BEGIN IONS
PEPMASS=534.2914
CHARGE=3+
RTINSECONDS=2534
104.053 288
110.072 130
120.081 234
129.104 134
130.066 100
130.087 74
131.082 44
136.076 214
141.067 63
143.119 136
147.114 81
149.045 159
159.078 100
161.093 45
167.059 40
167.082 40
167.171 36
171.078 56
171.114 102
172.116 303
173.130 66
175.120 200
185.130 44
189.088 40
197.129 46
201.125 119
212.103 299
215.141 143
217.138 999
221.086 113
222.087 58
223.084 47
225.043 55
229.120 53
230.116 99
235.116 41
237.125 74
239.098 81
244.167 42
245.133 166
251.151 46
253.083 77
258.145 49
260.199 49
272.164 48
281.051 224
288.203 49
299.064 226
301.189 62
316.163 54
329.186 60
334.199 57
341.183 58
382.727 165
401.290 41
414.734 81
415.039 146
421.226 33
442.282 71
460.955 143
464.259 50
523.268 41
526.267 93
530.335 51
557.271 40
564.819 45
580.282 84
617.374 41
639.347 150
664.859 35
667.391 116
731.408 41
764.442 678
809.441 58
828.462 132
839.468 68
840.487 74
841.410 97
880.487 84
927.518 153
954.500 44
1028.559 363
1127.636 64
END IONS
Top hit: MIASAVTYPHEILR
Probability: 99%
Explained intensity: 46%
Bonds covered: 10 of 13
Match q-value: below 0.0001
Protein match: Mitochondrial nicotinamide adenine dinucleotide transporter 1 (YIA6, P40556)
Residues: 290-303
Stretches of unproven order: M1-I2, A3-A5
Annotation:
217.138	a2
764.442	y6
1028.559	y8
212.103	int(ASA-18)
104.053	imm M
136.076	imm Y
175.120	y1
245.133	b2
382.727	y6^2+
927.518	y7
110.072	imm H
667.391	y5
230.116	int(ASA)
1127.636	y9
329.186	int(ASAV)
334.199	y5^2+
530.335	y4
464.259	y7^2+
288.203	y2
258.145	int(SAV)
272.164	int(IAS)
401.290	y3

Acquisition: Sampled organism(s): Saccharomyces cerevisiae. Percoll-gradient purified mitochondria from YPGlyA-grown cells, guanidine lysis, acetone precipitation, tryptic digestion; Evosep One with Orbitrap Exploris 480, DDA positive mode; searches include phosphoadenosine (HKSTY) and phosphorylation variable modifications. Conditions of this sample: material: mitochondria; genotype: wild type; method: Orbitrap Exploris 480, DDA positive mode. The digesting enzyme was trypsin. How were the ions fragmented? By HCD.